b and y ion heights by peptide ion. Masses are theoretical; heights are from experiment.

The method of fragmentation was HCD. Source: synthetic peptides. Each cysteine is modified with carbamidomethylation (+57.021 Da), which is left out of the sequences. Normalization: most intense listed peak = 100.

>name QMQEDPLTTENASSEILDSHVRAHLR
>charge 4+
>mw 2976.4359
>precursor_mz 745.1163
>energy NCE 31
#Mass	Rel. Int. [%]	Annotation
175.119	18	y1
260.106	9	b2
488.283	47	y8^2
517.208	6	b4
545.797	7	y9^2
602.339	20	y10^2
632.234	19	b5
658.881	27	y11^2
723.402	19	y12^2
729.287	12	b6
766.918	52	y13^2
782.744	8	y21^3
810.434	100	y14^2
842.371	20	b7
845.953	40	y15^2
902.974	61	y16^2
943.419	10	b8
967.496	27	y17^2
1018.019	26	y18^2
1068.543	24	y19^2
//

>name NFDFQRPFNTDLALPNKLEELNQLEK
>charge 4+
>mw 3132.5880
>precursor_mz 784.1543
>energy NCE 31
#Mass	Rel. Int. [%]	Annotation
147.113	15	y1
259.153	1	y4^2
262.119	48	b2
276.155	12	y2
377.146	20	b3
389.239	9	y3
404.690	1	b6^2
453.217	1	b7^2
485.600	2	y12^3
517.298	5	y4
526.751	2	b8^2
583.773	2	b9^2
622.348	8	y10^2
631.341	11	y5
634.296	2	b10^2
679.370	5	y11^2
691.810	6	b11^2
711.369	6	b18^3
727.896	100	y12^2
744.425	9	y6
748.352	4	b12^2
808.374	7	b6
819.957	17	y14^2
828.115	11	y21^3
870.801	10	y22^3
873.468	13	y7
876.499	16	y15^2
905.426	4	b7
919.824	20	y23^3
934.012	10	y16^2
953.487	4	b24^3
958.166	61	y24^3
984.536	6	y17^2
1002.510	21	y8
1007.189	3	y25^3
1041.557	3	y18^2
1066.550	5	b18^2
1115.594	20	y9
1163.618	4	y20^2
1243.689	6	y10
1357.732	4	y11
1382.612	3	b11
1454.785	25	y12
//

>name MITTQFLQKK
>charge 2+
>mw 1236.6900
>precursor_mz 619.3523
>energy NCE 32
#Mass	Rel. Int. [%]	Annotation
147.113	17	y1
245.132	45	b2
275.208	14	y2
346.180	13	b3
396.242	2	y6^2
403.266	12	y3
446.766	7	y7^2
497.290	37	y8^2
516.350	13	y4
553.832	13	y9^2
575.286	1	b5
663.419	21	y5
722.354	4	b6
791.477	15	y6
835.438	2	b7
892.525	31	y7
993.573	100	y8
1106.657	10	y9
//

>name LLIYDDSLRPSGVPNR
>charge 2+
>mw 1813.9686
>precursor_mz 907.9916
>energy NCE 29
#Mass	Rel. Int. [%]	Annotation
175.119	16	y1
340.259	5	b3
386.215	14	y3
441.749	3	y8^2
498.291	3	y9^2
541.807	100	y10^2
542.305	23	y5
599.320	90	y11^2
629.337	2	y6
656.834	8	y12^2
726.389	32	y7
733.377	2	b6
738.365	5	y13^2
794.908	5	y14^2
851.450	2	y15^2
1082.607	2	y10
1089.594	13	b9
1312.660	2	y12
1429.769	13	b13
1640.864	9	b15
//